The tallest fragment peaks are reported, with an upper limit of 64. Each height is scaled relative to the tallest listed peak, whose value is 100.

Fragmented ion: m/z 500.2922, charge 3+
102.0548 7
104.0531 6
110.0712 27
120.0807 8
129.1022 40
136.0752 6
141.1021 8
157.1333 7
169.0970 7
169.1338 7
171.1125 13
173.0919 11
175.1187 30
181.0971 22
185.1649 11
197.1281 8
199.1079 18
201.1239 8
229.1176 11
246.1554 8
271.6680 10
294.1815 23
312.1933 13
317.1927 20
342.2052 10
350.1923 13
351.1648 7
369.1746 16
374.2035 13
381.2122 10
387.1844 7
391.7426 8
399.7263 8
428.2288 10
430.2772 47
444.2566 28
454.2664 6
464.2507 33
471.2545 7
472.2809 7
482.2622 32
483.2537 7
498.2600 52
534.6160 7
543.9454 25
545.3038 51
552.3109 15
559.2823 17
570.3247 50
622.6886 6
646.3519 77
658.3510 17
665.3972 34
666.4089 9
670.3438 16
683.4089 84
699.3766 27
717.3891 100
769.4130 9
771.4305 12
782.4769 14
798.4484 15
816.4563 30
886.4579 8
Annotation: y1+ (175.12); y2+ (246.16); y3+ (317.19); y4+ (430.28); y5+ (545.30); y6+ (646.35); y7+ (717.39); y8+ (816.46); b4+ (374.20); b5+ (471.25); b6+ (570.32); b7+ (683.41); b7++ (342.21); b8+ (782.48); b8++ (391.74); y7-H2O+ (699.38); y7-H2O++ (350.19); y8-H2O+ (798.45); y8-H2O++ (399.73); b6-H2O+ (552.31); b7-H2O+ (665.40); PV-CO internal (169.13); VA internal (171.11); AT internal (173.09); TP-H2O internal (181.10); PV internal (197.13); TP internal (199.11); DI-CO internal (201.12); DI internal (229.12); VATD internal (387.18)
Top hit: SGKTPVLVATDIAAR - very strong
Modifications: none | Elemental formula: C65H115N19O21 | Calculated mass: 1497.8515 Da | Precursor error: +2.2 ppm | Explained intensity: 60% | From protein: DEAD-box ATP-dependent RNA helicase RhpA (Amuc_0015, B2UL73) | Position in protein: 297-311 | Species: Akkermansia muciniphila | Order not fixed by the main ion series: S1-T4

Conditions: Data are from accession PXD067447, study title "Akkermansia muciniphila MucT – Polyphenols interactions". This one is from Akkermansia muciniphila ATCC BAA-835. The peptides result from digestion with trypsin. MS instrument: Orbitrap Exploris 480 | fragmentation: HCD.